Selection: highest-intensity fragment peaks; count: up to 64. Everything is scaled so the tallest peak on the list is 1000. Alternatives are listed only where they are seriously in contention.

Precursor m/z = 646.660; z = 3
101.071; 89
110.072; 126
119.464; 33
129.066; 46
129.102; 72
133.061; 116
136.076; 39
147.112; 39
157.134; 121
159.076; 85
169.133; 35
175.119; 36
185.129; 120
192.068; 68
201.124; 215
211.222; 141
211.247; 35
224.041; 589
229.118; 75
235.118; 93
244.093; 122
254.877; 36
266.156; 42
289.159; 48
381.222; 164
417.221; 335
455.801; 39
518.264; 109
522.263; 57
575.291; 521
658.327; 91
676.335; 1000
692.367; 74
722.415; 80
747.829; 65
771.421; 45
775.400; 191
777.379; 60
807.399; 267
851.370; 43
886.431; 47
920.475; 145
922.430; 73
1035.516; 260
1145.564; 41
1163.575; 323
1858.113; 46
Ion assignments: 101.071 imm Q | 110.072 imm H | 129.066 int(AG) | 157.134 a2 | 159.076 int(TG) | 175.119 y1 | 185.129 b2 | 201.124 int(VT) | 229.118 int(ID) | 244.093 int(DQ) | 289.159 y3 | 417.221 y5 | 518.264 y6 | 522.263 b5 | 575.291 y7 | 658.327 y8-H2O | 676.335 y8 | 692.367 b7 | 775.400 y9 | 777.379 y16^2+ | 807.399 b8 | 886.431 y10-NH3 | 920.475 b9 | 1035.516 b10 | 1145.564 b11-H2O | 1163.575 b11
Potential peptides:
- LAGE[+14.0157]HGIDLDQVTGTGAGGR (85%)
PTMs: methylation on E4
Molecular formula: C80H132N26O30
Monoisotopic mass: 1936.9603 Da
Matched intensity: 71%
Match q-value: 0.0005
Taxon: Bacillus subtilis

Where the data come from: Taxon: Bacillus subtilis subsp. subtilis str. 168. Conditions of this sample: strain: 168. Protease used: trypsin. Spectra from Q Exactive.